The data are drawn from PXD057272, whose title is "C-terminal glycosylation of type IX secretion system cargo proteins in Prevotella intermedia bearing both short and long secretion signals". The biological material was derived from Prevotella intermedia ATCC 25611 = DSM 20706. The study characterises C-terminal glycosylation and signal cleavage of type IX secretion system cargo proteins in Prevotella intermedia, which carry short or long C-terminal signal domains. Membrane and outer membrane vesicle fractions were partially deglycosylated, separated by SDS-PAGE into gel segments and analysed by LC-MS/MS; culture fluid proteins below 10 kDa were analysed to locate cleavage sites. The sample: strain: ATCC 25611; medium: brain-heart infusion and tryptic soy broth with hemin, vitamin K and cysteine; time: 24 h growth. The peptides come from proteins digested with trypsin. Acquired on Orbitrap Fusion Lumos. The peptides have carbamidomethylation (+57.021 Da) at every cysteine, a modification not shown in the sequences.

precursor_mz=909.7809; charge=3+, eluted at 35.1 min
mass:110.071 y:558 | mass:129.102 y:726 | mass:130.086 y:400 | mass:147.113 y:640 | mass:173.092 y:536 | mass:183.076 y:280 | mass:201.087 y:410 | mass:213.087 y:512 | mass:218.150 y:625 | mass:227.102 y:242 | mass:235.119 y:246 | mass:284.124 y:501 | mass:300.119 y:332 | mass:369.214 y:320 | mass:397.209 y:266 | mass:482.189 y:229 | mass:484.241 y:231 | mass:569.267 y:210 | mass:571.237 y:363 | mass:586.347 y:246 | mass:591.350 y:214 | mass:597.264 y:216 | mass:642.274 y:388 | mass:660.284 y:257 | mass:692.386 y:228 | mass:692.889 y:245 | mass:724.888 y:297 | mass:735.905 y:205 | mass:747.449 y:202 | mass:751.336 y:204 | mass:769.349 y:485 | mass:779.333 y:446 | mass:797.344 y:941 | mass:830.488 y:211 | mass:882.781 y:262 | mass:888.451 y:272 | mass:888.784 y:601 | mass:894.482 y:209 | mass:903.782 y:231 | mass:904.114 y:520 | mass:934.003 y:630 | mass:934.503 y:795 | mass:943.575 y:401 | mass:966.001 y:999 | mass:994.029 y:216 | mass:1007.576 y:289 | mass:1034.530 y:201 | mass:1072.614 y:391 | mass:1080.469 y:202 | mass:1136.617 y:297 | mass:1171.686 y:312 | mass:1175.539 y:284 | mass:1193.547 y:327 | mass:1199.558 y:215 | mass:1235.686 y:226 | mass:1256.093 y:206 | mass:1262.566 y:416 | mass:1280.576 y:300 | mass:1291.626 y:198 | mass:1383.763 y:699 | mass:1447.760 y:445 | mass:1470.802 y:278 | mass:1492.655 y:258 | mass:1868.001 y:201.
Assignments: 147.113 y1; 218.150 y2; 591.350 y5; 747.449 y6; 894.482 y7; 1007.576 y8; 1136.617 y9; 1235.686 y10; 1447.760 y12; 966.001 y17 2+; 1034.530 y18 2+; 201.087 b2; 660.284 b7; 797.344 b8; 1193.547 b12; 1280.576 b13; 1492.655 b15; 129.102 y1-H2O; 130.086 y1-NH3; 830.488 y7-CH4SO; 943.575 y8-CH4SO; 1072.614 y9-CH4SO; 1171.686 y10-CH4SO; 1383.763 y12-CH4SO; 1470.802 y13-CH4SO; 934.003 y17-CH4SO 2+; 183.076 b2-H2O; 284.124 b3-H2O; 571.237 b6-H2O; 642.274 b7-H2O; 779.333 b8-H2O; 1175.539 b12-H2O; 1262.566 b13-H2O; 173.092 a2; 769.349 a8; 888.451 prec-CH4SO 3+; 903.782 prec-H2O 3+; 904.114 prec-NH3 3+; 213.087 internal PD; 227.102 internal PE; 235.119 internal HP; 300.119 internal SPD; 397.209 internal PEGI; 484.241 internal PEGIS; 110.071 immonium H; 888.784 prec-CH4SO 3+ isotope; 934.503 y17-CH4SO 2+ isotope
Matches:
1. EATTDAAHPEGISPDVELM(+15.99)RPYIAK (confident)
Modified residues: oxidation on M19
Molecular formula: C118H187N31O41S
Calculated monoisotopic mass: 2726.3221 Da
Error: -0.5 ppm
Intensity explained: 83%
Cleavages seen: 13 of 24
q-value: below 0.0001
Measured neutral mass: 2726.321 Da
Stretches of unproven order: E1-A2, T3-A7, P9-I12, P14-D15, P21-I23